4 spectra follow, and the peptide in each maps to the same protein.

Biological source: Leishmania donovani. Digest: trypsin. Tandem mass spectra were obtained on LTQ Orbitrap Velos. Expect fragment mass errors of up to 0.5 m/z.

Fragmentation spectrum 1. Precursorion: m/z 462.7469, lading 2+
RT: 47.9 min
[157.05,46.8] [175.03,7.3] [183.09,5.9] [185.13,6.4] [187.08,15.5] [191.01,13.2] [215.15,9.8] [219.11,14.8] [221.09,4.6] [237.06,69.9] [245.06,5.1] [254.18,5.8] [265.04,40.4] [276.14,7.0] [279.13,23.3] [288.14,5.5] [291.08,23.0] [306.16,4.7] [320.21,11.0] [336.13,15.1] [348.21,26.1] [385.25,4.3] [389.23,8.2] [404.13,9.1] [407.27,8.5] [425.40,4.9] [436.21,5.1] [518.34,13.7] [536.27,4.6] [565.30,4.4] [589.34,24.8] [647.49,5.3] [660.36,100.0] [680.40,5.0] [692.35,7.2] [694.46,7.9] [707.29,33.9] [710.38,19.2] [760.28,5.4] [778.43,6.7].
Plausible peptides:
1. TYAAETLR | 99%
Fragment ions: y1-H2O+ 157.05, y1+ 175.03, a2+ 237.06, b2+ 265.04, y2+ 288.14, b3+ 336.13, y3+ 389.23, b4+ 407.27, y4+ 518.34, b5+ 536.27, y5+ 589.34, y6+ 660.36

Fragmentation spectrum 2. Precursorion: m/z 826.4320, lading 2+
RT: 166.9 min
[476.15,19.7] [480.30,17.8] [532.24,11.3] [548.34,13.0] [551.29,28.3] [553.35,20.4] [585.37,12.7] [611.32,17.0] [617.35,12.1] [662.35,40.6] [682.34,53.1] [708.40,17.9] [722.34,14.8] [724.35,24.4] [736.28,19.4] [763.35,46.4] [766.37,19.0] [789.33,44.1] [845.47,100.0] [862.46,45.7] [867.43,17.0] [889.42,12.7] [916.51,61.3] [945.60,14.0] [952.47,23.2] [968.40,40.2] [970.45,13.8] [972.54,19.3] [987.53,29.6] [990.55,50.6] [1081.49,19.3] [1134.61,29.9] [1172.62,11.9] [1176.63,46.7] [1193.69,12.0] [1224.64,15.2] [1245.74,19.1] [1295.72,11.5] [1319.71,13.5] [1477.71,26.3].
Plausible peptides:
1. AAYGLWQVTNEMLR | 90%
Fragment ions: b5+ 476.15, y4+ 548.34, y5+ or b6+ 662.35, y6+ 763.35, y7-NH3+ 845.47, y7+ 862.46, b8+ 889.42, b9-H2O+ or y8-H2O+ 972.54, y8+ 990.55, y9+ 1176.63, b13+ 1477.71

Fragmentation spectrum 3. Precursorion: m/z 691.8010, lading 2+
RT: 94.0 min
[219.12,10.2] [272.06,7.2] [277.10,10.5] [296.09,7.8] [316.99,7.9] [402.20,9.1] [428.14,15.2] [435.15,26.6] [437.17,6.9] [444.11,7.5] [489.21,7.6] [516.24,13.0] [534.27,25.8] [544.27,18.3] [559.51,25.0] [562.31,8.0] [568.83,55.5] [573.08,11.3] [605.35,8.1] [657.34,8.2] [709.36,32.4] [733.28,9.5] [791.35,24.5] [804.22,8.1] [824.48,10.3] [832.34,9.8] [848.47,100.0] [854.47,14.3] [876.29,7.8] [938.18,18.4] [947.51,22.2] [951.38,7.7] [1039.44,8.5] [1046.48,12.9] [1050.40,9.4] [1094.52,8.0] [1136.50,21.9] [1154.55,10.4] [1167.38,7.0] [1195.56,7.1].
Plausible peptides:
1. DMPTNDFC(cam)VQR | 99%
Fragment ions: a2+ 219.12, y3+ 402.20, b4-NH3+ 428.14, y4-H2O+ 544.27, y4+ 562.31, y9++ 568.83, y5+ 709.36, b7-NH3+ 804.22, y6+ 824.48, y8+ 1039.44, y9+ 1136.50

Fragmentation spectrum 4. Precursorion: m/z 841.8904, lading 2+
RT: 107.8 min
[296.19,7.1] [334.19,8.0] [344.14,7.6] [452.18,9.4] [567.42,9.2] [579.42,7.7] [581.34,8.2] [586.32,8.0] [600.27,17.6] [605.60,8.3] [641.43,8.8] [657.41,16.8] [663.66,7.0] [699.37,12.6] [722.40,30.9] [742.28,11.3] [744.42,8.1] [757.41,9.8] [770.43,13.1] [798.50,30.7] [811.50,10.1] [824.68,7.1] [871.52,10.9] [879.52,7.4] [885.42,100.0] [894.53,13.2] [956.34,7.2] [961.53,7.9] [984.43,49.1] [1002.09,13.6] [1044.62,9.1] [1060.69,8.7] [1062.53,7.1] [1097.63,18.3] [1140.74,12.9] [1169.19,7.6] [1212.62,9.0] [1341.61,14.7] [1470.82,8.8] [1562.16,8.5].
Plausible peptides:
1. VLEEDLVYTDEDDK | 99%
Fragment ions: b5+ 586.32, b6+ 699.37, y6+ 722.40, b7+ 798.50, y7+ 885.42, b8+ 961.53, y8+ 984.43, b9-H2O+ 1044.62, b9+ 1062.53, y9+ 1097.63, y10+ 1212.62, y11+ 1341.61, y12+ 1470.82

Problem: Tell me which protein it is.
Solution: ER membrane protein complex subunit 2 (CGC20_37930, A0A3S7WUH2).

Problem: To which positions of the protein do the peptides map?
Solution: DMPTNDFCVQR (129-139), VLEEDLVYTDEDDK (156-169), AAYGLWQVTNEMLR (254-267), TYAAETLR (290-297).

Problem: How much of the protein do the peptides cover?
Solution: 15% (47 of 317 residues).